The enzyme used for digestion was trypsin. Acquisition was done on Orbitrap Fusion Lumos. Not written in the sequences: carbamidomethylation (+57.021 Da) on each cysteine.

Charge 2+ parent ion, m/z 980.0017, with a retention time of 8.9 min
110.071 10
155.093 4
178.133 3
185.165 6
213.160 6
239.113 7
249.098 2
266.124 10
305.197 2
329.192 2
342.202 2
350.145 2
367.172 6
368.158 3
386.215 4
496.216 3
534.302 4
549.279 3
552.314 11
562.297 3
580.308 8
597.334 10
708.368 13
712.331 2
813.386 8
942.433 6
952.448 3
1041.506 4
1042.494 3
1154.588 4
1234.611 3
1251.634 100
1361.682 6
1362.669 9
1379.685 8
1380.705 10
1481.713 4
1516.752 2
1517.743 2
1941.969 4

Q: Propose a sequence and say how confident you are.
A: IVETHQPIVETYYGPGR (0.99)

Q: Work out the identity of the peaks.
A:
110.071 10 immonium H
155.093 4 unknown
178.133 3 unknown
185.165 6 a2+
213.160 6 b2+
239.113 7 int(TH)
249.098 2 unknown
266.124 10 int(HQ)
305.197 2 unknown
329.192 2 y3+
342.202 2 b3+
350.145 2 int(ETH-H2O)
367.172 6 int(THQ)
368.158 3 int(ETH)
386.215 4 y4+
496.216 3 int(ETHQ)
534.302 4 unknown
549.279 3 y5+
552.314 11 a5+
562.297 3 b5-H2O+
580.308 8 b5+
597.334 10 unknown
708.368 13 b6+
712.331 2 y6+
813.386 8 y7+
942.433 6 y8+
952.448 3 unknown
1041.506 4 y9+
1042.494 3 unknown
1154.588 4 y10+
1234.611 3 y11-NH3+
1251.634 100 y11+
1361.682 6 y12-H2O+
1362.669 9 y12-NH3+
1379.685 8 y12+
1380.705 10 unknown
1481.713 4 unknown
1516.752 2 y13+
1517.743 2 y13+ 13C
1941.969 4 unknown

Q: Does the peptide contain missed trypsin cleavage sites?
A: Count: 0.

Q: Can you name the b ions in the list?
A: b2, b3, b5 and b6.

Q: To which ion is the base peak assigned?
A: Assignment for m/z 1251.634: y11+, i.e. the last 11 residues (PIVETYYGPGR), charge 1+.

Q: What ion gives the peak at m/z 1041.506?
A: Assignment for m/z 1041.506: y9+, i.e. the last 9 residues (VETYYGPGR), charge 1+.